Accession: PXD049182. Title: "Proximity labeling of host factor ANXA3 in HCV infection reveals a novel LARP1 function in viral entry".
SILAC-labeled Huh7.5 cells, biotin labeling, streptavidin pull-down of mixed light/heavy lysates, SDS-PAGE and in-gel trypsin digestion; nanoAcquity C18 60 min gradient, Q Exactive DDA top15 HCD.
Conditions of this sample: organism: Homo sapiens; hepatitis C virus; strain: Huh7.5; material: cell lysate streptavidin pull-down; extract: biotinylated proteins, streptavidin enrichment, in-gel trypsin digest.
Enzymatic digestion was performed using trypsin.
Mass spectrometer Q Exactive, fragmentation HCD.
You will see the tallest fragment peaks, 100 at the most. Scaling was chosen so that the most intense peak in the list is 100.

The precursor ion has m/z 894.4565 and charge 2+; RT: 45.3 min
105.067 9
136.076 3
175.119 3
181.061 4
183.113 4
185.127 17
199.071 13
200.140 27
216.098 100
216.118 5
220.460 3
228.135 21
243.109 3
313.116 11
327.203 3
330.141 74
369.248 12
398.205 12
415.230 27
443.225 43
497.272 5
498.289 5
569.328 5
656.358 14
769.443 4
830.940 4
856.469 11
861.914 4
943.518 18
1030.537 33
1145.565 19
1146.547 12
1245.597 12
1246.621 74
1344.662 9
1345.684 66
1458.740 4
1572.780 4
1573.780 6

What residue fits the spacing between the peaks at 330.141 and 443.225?
The distance between the peaks is 113.084, which fits the residue mass of leucine or isoleucine (L/I), 113.084.

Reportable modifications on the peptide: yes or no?
Yes, the peptide bears a heavy SILAC label on R17.

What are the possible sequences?
SQNIVTDSSSLSAEAIR[Label:13C(6)15N(4)] (prob. 99%)

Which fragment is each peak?
y1 (185.127) | b2-NH3 (199.071) | int. NI-CO (200.140) | b2 (216.098) | int. NI (228.135) | int. QN (243.109) | b3-NH3 (313.116) | int. NIV (327.203) | b3 (330.141) | y3 (369.248) | a4 (415.230) | b4 (443.225) | y4 (498.289) | y5 (569.328) | y6 (656.358) | y7 (769.443) | y8 (856.469) | y9 (943.518) | y10 (1030.537) | y11 (1145.565) | y12 (1246.621) | y13 (1345.684)

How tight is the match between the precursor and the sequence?
The calculated m/z comes out at 894.4541, for an error of +2.7 ppm.

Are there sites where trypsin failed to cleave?
None present.